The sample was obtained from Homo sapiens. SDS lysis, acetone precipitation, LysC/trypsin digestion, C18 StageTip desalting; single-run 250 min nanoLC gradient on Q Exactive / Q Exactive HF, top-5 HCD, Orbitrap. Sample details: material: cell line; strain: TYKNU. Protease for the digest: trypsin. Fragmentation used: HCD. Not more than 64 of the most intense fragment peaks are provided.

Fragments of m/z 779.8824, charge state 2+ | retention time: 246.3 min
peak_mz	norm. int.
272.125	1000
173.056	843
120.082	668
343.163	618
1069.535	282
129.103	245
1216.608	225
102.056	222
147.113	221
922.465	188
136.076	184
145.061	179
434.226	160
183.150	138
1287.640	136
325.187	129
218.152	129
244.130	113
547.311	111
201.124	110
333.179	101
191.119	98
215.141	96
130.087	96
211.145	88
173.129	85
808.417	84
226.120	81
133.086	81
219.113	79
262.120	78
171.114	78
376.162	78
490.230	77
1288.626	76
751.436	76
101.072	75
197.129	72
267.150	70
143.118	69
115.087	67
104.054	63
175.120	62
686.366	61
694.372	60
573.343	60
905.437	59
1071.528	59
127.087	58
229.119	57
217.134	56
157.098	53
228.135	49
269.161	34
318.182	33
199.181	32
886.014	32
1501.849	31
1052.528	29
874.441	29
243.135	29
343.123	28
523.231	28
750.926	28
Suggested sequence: (+43.01)-EVAFFNNFLTDAK
Conf.: firm
Alternative assignments: n/a
Modifications: carbamylation on the N-terminus | Cleavages seen: 12 of 12 | Organism: Homo sapiens | Residues the ladder does not order: none
Peak assignments: 102.056 -> immonium E; 120.082 -> immonium F; 129.103 -> y1-H2O; 130.087 -> y1-NH3; 143.118 -> internal-VA-CO; 145.061 -> a1; 147.113 -> y1; 171.114 -> internal-VA; 173.056 -> b1; 191.119 -> internal-AF-CO; 197.129 -> internal-LT-H2O; 201.124 -> y2-NH3; 215.141 -> internal-LT; 218.152 -> y2; 219.113 -> internal-AF; 244.130 -> a2; 262.120 -> internal-FN; 272.125 -> b2; 318.182 -> internal-VAF; 333.179 -> y3; 343.163 -> b3; 376.162 -> internal-FNN; 434.226 -> y4; 490.230 -> b4; 523.231 -> internal-FFNN; 547.311 -> y5; 694.372 -> y6; 808.417 -> y7; 905.437 -> y8-NH3; 922.465 -> y8; 1069.535 -> y9; 1216.608 -> y10; 1287.640 -> y11